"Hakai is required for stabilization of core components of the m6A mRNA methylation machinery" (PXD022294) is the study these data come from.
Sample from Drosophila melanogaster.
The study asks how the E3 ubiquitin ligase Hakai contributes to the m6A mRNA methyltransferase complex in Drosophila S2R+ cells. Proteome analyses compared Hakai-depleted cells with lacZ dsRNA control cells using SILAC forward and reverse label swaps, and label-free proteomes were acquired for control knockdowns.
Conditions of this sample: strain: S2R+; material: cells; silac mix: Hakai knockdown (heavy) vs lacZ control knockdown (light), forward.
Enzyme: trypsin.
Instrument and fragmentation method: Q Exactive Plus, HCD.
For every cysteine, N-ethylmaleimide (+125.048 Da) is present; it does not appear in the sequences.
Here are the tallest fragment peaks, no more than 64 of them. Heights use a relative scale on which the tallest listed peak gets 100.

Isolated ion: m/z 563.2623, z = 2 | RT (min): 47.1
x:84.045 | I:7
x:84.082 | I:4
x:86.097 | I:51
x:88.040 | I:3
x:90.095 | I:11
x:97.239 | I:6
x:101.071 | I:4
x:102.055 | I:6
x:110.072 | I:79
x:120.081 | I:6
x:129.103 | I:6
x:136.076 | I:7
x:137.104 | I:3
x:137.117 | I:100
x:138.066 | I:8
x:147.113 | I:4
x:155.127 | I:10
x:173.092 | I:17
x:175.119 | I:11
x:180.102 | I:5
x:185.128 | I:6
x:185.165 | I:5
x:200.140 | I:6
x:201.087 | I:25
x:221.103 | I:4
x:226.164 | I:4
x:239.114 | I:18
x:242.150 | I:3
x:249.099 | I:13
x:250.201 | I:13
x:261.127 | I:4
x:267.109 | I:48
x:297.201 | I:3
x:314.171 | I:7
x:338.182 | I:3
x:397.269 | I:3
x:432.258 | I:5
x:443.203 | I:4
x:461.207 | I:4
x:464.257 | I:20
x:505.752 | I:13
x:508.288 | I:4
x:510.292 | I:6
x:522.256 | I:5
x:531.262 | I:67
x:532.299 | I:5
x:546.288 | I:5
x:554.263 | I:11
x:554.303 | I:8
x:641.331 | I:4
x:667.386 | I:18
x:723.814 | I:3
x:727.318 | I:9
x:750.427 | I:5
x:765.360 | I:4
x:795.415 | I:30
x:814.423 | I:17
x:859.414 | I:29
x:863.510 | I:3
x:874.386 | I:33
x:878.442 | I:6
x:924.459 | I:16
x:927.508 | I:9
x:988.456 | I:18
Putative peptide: HEGFM(+15.99)GLYR
Confidence: 0.99
Alternatives: -
Mods: oxidation on M5
Error: +2.4 ppm
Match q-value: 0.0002
Observed mass: 1124.510 Da
Residues the ladder does not order: G3-M5, G6-L7
Assigned peaks:
x:84.045 | I:7 | annotation:immonium E-H2O
x:84.082 | I:4 | annotation:n/a
x:86.097 | I:51 | annotation:immonium L/I
x:88.040 | I:3 | annotation:n/a
x:90.095 | I:11 | annotation:n/a
x:97.239 | I:6 | annotation:n/a
x:101.071 | I:4 | annotation:n/a
x:102.055 | I:6 | annotation:immonium E
x:110.072 | I:79 | annotation:immonium H
x:120.081 | I:6 | annotation:immonium F
x:129.103 | I:6 | annotation:n/a
x:136.076 | I:7 | annotation:immonium Y
x:137.104 | I:3 | annotation:n/a
x:137.117 | I:100 | annotation:n/a
x:138.066 | I:8 | annotation:n/a
x:147.113 | I:4 | annotation:n/a
x:155.127 | I:10 | annotation:n/a
x:173.092 | I:17 | annotation:n/a
x:175.119 | I:11 | annotation:y1
x:180.102 | I:5 | annotation:n/a
x:185.128 | I:6 | annotation:n/a
x:185.165 | I:5 | annotation:n/a
x:200.140 | I:6 | annotation:n/a
x:201.087 | I:25 | annotation:n/a
x:221.103 | I:4 | annotation:n/a
x:226.164 | I:4 | annotation:n/a
x:239.114 | I:18 | annotation:a2
x:242.150 | I:3 | annotation:n/a
x:249.099 | I:13 | annotation:b2-H2O
x:250.201 | I:13 | annotation:n/a
x:261.127 | I:4 | annotation:n/a
x:267.109 | I:48 | annotation:b2
x:297.201 | I:3 | annotation:n/a
x:314.171 | I:7 | annotation:n/a
x:338.182 | I:3 | annotation:y2
x:397.269 | I:3 | annotation:n/a
x:432.258 | I:5 | annotation:n/a
x:443.203 | I:4 | annotation:n/a
x:461.207 | I:4 | annotation:n/a
x:464.257 | I:20 | annotation:n/a
x:505.752 | I:13 | annotation:n/a
x:508.288 | I:4 | annotation:y4
x:510.292 | I:6 | annotation:n/a
x:522.256 | I:5 | annotation:n/a
x:531.262 | I:67 | annotation:p-CH4SO²⁺
x:532.299 | I:5 | annotation:n/a
x:546.288 | I:5 | annotation:n/a
x:554.263 | I:11 | annotation:n/a
x:554.303 | I:8 | annotation:n/a
x:641.331 | I:4 | annotation:n/a
x:667.386 | I:18 | annotation:n/a
x:723.814 | I:3 | annotation:n/a
x:727.318 | I:9 | annotation:n/a
x:750.427 | I:5 | annotation:n/a
x:765.360 | I:4 | annotation:n/a
x:795.415 | I:30 | annotation:y7-CH4SO
x:814.423 | I:17 | annotation:n/a
x:859.414 | I:29 | annotation:y7
x:863.510 | I:3 | annotation:n/a
x:874.386 | I:33 | annotation:n/a
x:878.442 | I:6 | annotation:n/a
x:924.459 | I:16 | annotation:y8-CH4SO
x:927.508 | I:9 | annotation:n/a
x:988.456 | I:18 | annotation:y8